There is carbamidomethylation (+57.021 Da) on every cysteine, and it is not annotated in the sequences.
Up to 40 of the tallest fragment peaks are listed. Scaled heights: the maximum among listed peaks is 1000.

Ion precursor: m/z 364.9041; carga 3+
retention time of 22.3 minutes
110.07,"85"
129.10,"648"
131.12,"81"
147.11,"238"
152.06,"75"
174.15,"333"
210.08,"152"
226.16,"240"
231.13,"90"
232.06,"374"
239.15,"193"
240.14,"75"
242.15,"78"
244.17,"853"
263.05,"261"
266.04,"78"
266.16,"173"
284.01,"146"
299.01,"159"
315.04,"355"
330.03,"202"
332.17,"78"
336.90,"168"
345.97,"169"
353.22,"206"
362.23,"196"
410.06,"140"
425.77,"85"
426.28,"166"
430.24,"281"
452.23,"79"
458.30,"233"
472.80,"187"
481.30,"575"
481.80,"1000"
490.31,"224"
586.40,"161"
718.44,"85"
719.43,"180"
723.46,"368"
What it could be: {"IQKHKTLPK": 0.99}
Chemical formula: C50H89N15O12
Calculated mass: 1091.6815 Da
Explained intensity: 60%
Cleavages seen: 7 of 8
Source protein: Complement component 1 Q subcomponent-binding protein, mitochondrial (C1QBP, Q07021)
Location: 96-104
Taxon: Homo sapiens
Order not shown by the fragments: T6-L7
Fragment annotation: [(147.11, "y1"), (244.17, "y2"), (458.30, "y4"), (586.40, "y5"), (723.46, "y6"), (362.23, "y6++"), (426.28, "y7++"), (490.31, "y8++"), (242.15, "b2"), (129.10, "y1-H2O"), (226.16, "y2-H2O"), (481.30, "y8-H2O++"), (481.80, "y8-NH3++"), (353.22, "b3-NH3"), (718.44, "b6-H2O"), (719.43, "b6-NH3"), (266.16, "int(KH)"), (110.07, "immonium H")]

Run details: The origin of the sample is Homo sapiens. Digestion: trypsin. Fragmented using HCD.